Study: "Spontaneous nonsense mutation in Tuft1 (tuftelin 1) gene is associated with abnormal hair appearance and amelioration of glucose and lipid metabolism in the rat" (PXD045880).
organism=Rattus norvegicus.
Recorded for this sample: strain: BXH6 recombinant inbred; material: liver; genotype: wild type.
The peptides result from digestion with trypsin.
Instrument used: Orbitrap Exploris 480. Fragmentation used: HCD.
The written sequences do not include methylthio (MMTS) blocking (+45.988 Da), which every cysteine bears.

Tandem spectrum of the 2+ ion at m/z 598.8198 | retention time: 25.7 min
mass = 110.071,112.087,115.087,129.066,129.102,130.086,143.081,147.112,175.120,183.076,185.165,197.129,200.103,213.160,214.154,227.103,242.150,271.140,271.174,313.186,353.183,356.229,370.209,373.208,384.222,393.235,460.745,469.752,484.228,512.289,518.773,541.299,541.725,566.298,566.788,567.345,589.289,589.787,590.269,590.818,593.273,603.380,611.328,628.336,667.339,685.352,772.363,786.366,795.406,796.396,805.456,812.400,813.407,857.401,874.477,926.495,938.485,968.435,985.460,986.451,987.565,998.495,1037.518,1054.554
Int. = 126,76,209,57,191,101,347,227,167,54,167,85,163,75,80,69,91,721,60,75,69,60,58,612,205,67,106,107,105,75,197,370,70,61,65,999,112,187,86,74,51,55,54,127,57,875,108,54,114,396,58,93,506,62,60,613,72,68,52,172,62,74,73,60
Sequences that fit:
1) AAQLQGSPAPEK, 99%
Elemental formula: C51H85N15O18; Theoretical neutral mass: 1195.6197 Da; Mass error: +4.5 ppm; Matched intensity: 59%; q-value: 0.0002; Stretches of unproven order: P8-A9, P10-E11
Peak assignments:
mz,ion
147.112,y1
373.208,y3
541.299,y5
628.336,y6
685.352,y7
813.407,y8
926.495,y9
1054.554,y10
143.081,b2
271.140,b3
384.222,b4
512.289,b5
129.102,y1-H2O
130.086,y1-NH3
667.339,y7-H2O
795.406,y8-H2O
1037.518,y10-NH3
518.773,y10-H2O(2+)
115.087,a2
356.229,a4
200.103,int(AQ)
214.154,int(QL-CO)
227.103,int(PE)
242.150,int(QL)
313.186,int(AQL)
353.183,int(SPAP)
370.209,int(QLQ)